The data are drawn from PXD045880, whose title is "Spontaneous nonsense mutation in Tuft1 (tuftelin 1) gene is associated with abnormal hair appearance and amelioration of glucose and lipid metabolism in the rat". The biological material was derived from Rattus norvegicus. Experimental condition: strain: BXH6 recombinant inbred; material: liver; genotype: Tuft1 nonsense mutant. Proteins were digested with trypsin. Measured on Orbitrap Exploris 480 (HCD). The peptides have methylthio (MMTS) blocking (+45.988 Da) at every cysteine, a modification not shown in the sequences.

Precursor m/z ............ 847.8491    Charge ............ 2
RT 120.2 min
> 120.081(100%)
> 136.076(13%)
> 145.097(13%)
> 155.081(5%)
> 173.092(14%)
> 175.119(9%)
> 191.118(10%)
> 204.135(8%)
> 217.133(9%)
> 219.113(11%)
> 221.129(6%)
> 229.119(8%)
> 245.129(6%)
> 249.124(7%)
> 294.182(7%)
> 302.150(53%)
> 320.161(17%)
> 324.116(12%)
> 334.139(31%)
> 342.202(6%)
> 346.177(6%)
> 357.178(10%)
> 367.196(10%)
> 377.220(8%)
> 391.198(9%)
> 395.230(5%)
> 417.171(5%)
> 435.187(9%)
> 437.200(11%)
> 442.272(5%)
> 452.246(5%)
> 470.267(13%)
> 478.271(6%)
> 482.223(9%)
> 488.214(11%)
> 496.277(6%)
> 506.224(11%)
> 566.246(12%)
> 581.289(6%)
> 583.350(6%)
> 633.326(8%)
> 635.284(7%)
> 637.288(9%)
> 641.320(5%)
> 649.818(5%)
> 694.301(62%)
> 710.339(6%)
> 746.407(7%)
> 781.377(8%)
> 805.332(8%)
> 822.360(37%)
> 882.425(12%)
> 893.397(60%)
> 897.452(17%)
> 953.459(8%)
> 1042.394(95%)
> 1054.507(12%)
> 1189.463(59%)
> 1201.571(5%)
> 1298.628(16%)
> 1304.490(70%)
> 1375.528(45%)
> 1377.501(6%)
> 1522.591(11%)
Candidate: ATFADFCAQGAEICR
How sure: 99%
Modified residues: only the fixed ones
Molecular formula: C70H107N19O22S4
Calculated monoisotopic mass: 1693.6721 Da
Precursor error: +6.8 ppm
Backbone bonds with an ion: 12 of 14
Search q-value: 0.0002
Protein match: Peroxisomal acyl-coenzyme A oxidase 2 (Acox2, P97562)
Residues: 395-409
Neutral mass: 1693.684 Da
Residues whose order the peaks leave open: A1-T2, G10-A11
Explained peaks:
imm(F) 120.08
a(2) 145.10
b(2)-H2O 155.08
b(2) 173.09
y(1) 175.12
internal-FA-CO 191.12
internal-FA 219.11
internal-TF-CO 221.13
internal-TF 249.12
b(3)-H2O 302.15
b(3) 320.16
y(2) 324.12
internal-FAD 334.14
b(4) 391.20
internal-TFAD 435.19
y(3) 437.20
b(5)-H2O 488.21
b(5) 506.22
y(4) 566.25
b(6)-H2O 635.28
y(6) 694.30
y(7)-NH3 805.33
y(7) 822.36
y(8) 893.40
y(9) 1042.39
y(10) 1189.46
y(11) 1304.49
y(12) 1375.53
y(13) 1522.59